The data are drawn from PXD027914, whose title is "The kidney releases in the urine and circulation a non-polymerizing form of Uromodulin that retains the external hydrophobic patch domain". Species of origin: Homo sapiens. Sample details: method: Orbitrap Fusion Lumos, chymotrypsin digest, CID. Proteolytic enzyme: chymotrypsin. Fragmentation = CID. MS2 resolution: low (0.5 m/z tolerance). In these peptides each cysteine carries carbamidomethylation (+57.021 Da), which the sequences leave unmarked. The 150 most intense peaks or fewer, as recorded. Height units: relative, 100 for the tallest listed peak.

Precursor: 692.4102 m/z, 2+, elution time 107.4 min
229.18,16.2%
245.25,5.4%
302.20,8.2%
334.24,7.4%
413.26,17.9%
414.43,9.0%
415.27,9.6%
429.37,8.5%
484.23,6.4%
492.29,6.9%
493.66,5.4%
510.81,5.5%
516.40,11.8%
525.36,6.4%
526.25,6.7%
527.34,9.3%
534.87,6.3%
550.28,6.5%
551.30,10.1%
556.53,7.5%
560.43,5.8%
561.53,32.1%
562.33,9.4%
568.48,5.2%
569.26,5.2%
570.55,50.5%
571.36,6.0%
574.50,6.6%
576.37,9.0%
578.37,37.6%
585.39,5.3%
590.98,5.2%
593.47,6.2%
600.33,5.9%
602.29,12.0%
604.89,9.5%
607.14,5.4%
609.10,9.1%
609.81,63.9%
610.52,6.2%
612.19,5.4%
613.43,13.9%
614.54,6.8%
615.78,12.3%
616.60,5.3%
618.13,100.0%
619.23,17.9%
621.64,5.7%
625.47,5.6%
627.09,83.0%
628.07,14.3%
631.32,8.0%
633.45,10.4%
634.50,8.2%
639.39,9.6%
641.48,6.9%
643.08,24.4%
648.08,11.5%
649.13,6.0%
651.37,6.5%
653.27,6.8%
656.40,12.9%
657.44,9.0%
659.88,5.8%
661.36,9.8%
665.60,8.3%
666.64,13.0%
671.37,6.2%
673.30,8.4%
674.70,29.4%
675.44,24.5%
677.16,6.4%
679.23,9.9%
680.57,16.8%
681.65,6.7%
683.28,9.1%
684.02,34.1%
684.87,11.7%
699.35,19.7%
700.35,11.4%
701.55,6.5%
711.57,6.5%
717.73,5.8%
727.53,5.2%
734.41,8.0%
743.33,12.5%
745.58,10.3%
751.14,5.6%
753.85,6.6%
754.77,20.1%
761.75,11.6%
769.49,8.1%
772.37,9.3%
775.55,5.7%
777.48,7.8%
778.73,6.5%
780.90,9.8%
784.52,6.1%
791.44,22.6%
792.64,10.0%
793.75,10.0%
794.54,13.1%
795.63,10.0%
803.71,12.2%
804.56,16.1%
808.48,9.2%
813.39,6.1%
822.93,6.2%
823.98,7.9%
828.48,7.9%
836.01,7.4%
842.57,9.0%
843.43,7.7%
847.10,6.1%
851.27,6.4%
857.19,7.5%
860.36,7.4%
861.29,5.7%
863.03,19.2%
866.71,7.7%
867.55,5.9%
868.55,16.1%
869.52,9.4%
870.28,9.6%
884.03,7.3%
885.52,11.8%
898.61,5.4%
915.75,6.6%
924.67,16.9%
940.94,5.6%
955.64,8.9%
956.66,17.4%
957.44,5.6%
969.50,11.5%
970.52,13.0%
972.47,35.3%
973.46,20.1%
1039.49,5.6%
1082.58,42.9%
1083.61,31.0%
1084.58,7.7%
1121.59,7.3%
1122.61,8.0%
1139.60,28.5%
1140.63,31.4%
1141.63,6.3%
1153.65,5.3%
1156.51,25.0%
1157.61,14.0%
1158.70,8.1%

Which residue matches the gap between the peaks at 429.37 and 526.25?
The spacing comes out at 96.88. That corresponds to proline (P), residue mass 97.05.

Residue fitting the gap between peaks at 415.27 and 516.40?
Here the gap is 101.13, a match for threonine (T) with its residue mass of 101.05.

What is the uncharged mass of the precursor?
From (m/z − 1.00728) × 2 we get 1382.806 Da.

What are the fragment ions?
ion	m/z
y2	245.25
y3	302.20
y4	415.27
y5	516.40
y7	743.33
y9	955.64
b4	429.37
b5	526.25
b7	769.49
b8	868.55
b9	969.50
b10	1082.58
b11	1139.60
b11-H2O	1121.59
b11-NH3	1122.61
b11++ or y11-H2O++	570.55
b12++ or y12-H2O++	627.09
precursor-H2O++	683.28
b8 isotope	869.52
b10 isotope	1083.61

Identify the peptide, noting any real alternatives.
LLSDPDKVTIGLL
How sure: 99%
Competing matches: none

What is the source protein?
Inter-alpha-trypsin inhibitor heavy chain H4 (ITIH4, Q14624), residues 836 to 848.